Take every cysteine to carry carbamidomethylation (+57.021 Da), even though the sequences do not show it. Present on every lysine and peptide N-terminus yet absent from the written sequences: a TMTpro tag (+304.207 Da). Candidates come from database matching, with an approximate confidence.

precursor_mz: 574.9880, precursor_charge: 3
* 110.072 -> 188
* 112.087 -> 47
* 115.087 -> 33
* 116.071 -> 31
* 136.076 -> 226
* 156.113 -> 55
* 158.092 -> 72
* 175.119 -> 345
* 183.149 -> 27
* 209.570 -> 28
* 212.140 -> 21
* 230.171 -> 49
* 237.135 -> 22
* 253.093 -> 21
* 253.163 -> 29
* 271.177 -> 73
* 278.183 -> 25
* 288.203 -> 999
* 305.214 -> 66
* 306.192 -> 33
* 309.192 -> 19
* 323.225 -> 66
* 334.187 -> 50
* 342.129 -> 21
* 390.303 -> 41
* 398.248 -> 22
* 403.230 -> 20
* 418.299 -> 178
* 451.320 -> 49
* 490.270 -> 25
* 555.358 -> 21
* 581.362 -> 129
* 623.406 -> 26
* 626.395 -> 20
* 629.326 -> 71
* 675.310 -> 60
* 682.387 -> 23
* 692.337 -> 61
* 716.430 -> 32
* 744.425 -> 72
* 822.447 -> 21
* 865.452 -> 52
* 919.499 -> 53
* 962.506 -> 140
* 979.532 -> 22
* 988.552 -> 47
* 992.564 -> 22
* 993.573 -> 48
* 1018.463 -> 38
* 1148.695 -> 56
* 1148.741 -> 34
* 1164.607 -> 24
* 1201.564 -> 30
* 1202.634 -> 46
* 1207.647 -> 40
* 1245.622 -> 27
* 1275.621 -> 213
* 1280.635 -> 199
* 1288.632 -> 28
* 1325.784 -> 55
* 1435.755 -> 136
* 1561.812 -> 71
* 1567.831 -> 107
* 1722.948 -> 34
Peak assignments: y1 (175.119), y2 (288.203), y3 (403.230), y5 (629.326), y8 (979.532), y8(2+) (490.270), b1 (418.299), b2 (581.362), b3 (744.425), b9 (1435.755), y1-NH3 (158.092), y2-NH3 (271.177), y7-NH3 (865.452), y8-NH3 (962.506), y10-NH3 (1288.632), a1 (390.303), a3 (716.430), precursor (1722.948), int. PED (342.129), int. PPRPED (692.337), immonium R-NH3 (112.087), immonium Y (136.076), tag ion (305.214)
Matches:
1) LYYPPRPEDLR | 99%
Chemical formula: C74[13C]7H124N18[15N]2O21
Theoretical neutral mass: 1721.9425 Da
Precursor mass error: -0.2 ppm
Share of listed intensity explained: 59%
Cleavages seen: 7 of 10
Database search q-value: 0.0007
From protein: Probable bifunctional dTTP/UTP pyrophosphatase/methyltransferase protein (ASMTL, O95671)
Residues: 211-221
Organism: Homo sapiens
Observed mass: 1721.942 Da

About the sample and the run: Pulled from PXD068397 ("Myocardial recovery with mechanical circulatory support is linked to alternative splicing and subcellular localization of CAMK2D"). In terms of species, the sample is from Homo sapiens. Protease: trypsin. The instrument was Q Exactive HF-X. Where isotope peaks gave a fragment's charge, it was converted to its singly charged m/z.